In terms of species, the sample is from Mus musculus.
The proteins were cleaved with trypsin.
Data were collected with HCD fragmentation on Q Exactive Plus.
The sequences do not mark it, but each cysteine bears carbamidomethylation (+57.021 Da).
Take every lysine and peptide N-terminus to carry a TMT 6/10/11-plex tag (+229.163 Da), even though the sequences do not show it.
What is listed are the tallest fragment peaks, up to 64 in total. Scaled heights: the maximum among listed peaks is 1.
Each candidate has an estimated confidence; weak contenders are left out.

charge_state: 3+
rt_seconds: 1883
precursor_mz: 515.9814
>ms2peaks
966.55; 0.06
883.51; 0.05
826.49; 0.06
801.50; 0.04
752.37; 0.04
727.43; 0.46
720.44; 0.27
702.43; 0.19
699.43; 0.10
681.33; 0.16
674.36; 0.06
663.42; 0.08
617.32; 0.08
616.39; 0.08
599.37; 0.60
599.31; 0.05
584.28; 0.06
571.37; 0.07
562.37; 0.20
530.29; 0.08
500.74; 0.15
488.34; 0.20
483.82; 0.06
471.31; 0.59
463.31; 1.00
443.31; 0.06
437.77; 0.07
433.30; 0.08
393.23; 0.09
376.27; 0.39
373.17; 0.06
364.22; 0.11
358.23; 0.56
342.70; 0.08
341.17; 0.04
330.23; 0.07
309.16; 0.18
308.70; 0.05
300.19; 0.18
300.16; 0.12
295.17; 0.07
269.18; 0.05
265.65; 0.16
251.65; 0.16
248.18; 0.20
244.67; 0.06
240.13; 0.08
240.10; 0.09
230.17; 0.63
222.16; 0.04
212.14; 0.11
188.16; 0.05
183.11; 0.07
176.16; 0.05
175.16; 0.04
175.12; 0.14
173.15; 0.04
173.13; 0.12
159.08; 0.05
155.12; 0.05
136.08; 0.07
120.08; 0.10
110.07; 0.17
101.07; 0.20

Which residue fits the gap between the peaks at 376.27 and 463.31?
They sit 87.04 apart, and that matches serine (S) (residue mass 87.03).

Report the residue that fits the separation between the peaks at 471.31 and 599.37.
A difference of 128.06 is observed; it matches glutamine (Q), residue mass 128.06.

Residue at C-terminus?
Lysine, K.

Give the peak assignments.
463.31,y2
230.17,whole tag
599.37,b3
471.31,b2
358.23,b1
727.43,b4
376.27,y1
720.44,y5
562.37,y3
101.07,Q immonium
702.43,y5-H2O
699.43,a4
663.42,y4
330.23,a1
571.37,a3
966.55,b7-H2O
826.49,b5
443.31,a2
883.51,b6
159.08,int(GT)
801.50,y6-H2O

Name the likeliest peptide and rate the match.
{"QLQQVGTVSK": "very strong, 99%"}

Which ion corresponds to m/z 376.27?
It is y1 at m/z 376.27: the last residue (K), charge 1+.

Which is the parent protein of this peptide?
Mitochondrial amidoxime reducing component 2 (Mtarc2, Q922Q1), residues 50 to 59.